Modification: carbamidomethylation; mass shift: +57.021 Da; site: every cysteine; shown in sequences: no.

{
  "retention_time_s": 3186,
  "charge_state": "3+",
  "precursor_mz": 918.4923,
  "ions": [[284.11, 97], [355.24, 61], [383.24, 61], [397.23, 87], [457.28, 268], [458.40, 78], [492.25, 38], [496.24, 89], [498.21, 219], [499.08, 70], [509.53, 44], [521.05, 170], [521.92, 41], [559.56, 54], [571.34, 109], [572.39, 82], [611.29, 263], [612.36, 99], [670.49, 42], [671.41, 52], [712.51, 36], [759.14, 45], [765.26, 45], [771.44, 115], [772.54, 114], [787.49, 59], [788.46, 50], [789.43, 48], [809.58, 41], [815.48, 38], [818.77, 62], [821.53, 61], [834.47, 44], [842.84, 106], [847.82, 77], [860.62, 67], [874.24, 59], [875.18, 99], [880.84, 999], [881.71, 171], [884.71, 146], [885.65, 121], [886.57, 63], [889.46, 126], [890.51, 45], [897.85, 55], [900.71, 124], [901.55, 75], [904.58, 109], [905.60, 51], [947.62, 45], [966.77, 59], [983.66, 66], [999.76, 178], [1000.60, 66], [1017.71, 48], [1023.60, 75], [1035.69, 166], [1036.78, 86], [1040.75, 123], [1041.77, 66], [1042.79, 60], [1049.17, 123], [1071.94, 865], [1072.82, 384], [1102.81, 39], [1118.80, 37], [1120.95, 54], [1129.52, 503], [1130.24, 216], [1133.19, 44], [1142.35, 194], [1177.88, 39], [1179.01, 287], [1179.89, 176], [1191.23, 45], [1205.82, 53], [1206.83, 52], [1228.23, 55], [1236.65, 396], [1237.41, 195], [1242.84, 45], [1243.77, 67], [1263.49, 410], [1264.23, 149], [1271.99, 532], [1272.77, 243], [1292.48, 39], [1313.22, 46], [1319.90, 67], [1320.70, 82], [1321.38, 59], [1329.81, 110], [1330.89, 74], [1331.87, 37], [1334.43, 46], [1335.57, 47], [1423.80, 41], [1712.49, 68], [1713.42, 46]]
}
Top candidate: IPADVDPLTITSSLSSDGVLTVN(deam)GPRK [medium]
Precursor neutral mass: 2752.455 Da
Explained peaks:
383.24,y3-NH3+
397.23,b4+
457.28,y4+
458.40,y4+ 13C
496.24,b5+
611.29,b6+
612.36,b6+ 13C
671.41,y6+
712.51,b14++
809.58,y16++
821.53,b8+
880.84,y26+++
904.58,b9-H2O+
905.60,b9-H2O+ 13C
1035.69,b10+
1036.78,b10+ 13C
1071.94,y21++
1129.52,y22++
1179.01,y23++
1236.65,y24++
1243.77,y12+
1271.99,y25++
1320.70,y26++
1423.80,b14+

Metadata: Species of origin: Rattus norvegicus. Sample details: strain: Brown Norway; material: retina. Enzyme: trypsin. Measurements were performed with LTQ Orbitrap Velos as the instrument. Expect fragment mass errors of up to 0.5 m/z.